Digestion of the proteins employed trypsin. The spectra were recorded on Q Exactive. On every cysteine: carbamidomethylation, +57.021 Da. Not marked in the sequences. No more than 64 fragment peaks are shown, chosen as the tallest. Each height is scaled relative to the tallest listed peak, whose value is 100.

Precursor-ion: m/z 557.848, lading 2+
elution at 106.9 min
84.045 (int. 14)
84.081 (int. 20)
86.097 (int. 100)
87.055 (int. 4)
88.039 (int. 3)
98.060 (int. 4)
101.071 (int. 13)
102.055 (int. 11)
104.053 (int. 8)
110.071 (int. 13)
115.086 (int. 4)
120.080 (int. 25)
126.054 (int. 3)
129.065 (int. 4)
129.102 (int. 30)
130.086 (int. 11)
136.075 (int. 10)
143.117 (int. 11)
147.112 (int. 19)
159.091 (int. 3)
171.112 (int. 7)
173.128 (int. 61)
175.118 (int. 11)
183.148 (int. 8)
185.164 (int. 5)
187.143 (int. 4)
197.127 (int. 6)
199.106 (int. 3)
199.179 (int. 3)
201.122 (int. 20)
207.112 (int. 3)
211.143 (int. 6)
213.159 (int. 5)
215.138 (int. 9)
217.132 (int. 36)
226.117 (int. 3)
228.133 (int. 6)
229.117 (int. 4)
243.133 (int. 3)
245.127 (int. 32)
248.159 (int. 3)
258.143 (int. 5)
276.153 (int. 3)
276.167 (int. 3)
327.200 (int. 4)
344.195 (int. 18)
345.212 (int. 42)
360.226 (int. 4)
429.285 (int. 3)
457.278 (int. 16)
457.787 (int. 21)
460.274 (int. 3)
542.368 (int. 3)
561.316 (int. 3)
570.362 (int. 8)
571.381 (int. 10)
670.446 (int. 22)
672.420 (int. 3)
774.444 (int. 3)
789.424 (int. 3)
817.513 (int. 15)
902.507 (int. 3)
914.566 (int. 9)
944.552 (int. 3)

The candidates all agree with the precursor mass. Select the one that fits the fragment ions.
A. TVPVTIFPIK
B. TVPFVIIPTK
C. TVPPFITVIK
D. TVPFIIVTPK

B, TVPFVIIPTK. Matched b and y ions per candidate: 5 for A, 9 for B, 5 for C and 7 for D.

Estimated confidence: 99%
Explained peaks: 84.081 = imm. K-NH3, 86.097 = imm. L/I, 120.080 = imm. F, 129.102 = y1-H2O, 130.086 = y1-NH3, 147.112 = y1, 171.112 = PT-CO internal, 173.128 = a2, 183.148 = IP-CO internal, 185.164 = VI-CO internal, 197.127 = VP internal, 199.106 = PT internal, 201.122 = b2, 211.143 = IP internal, 213.159 = VI internal, 217.132 = PF-CO internal, 245.127 = PF internal, 248.159 = y2, 327.200 = y3-H2O, 344.195 = VPF internal, 345.212 = y3, 360.226 = FVI internal, 457.278 = PFVI internal, 457.787 = y8 2+, 570.362 = PFVII internal, 571.381 = y5, 670.446 = y6, 817.513 = y7, 914.566 = y8